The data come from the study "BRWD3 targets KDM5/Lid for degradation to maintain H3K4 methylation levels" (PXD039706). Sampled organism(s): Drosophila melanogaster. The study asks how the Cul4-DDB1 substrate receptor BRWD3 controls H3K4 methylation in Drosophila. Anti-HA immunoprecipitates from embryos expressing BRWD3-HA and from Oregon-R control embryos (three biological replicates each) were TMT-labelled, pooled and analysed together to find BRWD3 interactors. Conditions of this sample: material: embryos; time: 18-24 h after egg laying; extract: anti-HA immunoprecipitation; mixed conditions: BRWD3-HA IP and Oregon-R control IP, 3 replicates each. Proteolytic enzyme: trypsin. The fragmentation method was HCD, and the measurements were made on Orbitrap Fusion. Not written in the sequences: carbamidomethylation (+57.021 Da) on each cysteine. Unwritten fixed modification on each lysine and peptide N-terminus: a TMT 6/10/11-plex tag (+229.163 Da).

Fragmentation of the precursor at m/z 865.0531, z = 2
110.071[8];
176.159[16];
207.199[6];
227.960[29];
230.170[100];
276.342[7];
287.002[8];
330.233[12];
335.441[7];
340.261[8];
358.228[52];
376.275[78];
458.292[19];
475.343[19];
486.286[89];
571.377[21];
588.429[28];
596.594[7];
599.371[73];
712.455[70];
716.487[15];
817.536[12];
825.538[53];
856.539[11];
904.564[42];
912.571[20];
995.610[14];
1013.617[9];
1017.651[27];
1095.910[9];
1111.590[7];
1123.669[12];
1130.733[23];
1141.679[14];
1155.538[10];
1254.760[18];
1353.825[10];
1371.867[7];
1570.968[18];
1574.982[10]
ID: QQILLSTQLVK
Reliability: confident, 99%
Mods: only the fixed ones
Error: +0.1 ppm
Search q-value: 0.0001
Order not shown by the fragments: none
Explained peaks: intact tag (230.170) | b(2) (486.286) | y(1) (376.275) | b(3) (599.371) | b(4) (712.455) | b(5) (825.538) | b(1) (358.228) | y(6) (904.564) | y(3) (588.429) | y(7) (1017.651) | y(8) (1130.733) | a(3) (571.377) | b(6) (912.571) | a(2) (458.292) | y(2) (475.343) | b(9) (1254.760) | y(4) (716.487) | b(8) (1141.679) | b(7)-H2O (995.610) | b(8)-H2O (1123.669) | y(5) (817.536) | a(1) (330.233) | precursor-NH3++ (856.539) | b(10) (1353.825) | b(7) (1013.617) | internal ILL (340.261) | y(10) (1371.867)